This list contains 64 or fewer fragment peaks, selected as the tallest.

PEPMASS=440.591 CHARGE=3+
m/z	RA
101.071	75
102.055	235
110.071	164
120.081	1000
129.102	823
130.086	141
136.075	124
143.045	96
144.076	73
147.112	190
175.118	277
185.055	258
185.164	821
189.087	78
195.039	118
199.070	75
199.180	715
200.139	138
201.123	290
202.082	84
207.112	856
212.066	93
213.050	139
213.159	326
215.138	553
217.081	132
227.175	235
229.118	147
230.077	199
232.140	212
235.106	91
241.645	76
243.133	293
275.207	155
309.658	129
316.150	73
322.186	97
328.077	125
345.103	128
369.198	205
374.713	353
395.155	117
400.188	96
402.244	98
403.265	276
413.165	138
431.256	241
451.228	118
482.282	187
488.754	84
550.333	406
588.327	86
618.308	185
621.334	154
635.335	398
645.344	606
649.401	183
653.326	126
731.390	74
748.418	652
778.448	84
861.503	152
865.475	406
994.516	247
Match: VLLESEVFGAKK
Posterior probability: 99%
Mods: none
Molecular formula: C61H102N14O18
Explained intensity: 35%
Backbone bonds with an ion: 9 of 11
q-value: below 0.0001
Protein: ATP synthase subunit b, chloroplastic (atpF, A0T0E9)
Protein's organism: Phaeodactylum tricornutum
Precursor neutral mass: 1318.751 Da
Residues whose order the peaks leave open: V1-L2, G9-A10
Ions assigned: immonium E at 102.055 | immonium F at 120.081 | y1-H2O at 129.102 | y1-NH3 at 130.086 | y1 at 147.112 | a2 at 185.164 | b2 at 213.159 | y2 at 275.207 | internal-SEV at 316.150 | y4 at 403.265 | y9-H2O++ at 488.754 | y5 at 550.333 | y6 at 649.401 | y7 at 778.448 | y8 at 865.475 | y9 at 994.516

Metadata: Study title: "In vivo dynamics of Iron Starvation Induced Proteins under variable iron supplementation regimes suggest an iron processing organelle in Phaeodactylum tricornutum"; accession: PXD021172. The sample was obtained from Phaeodactylum tricornutum. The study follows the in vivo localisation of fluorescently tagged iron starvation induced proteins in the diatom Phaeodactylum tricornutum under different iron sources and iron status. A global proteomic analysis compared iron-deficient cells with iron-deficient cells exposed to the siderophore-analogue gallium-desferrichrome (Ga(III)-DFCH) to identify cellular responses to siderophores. The protease here was trypsin. Analysis was carried out on Q Exactive Plus.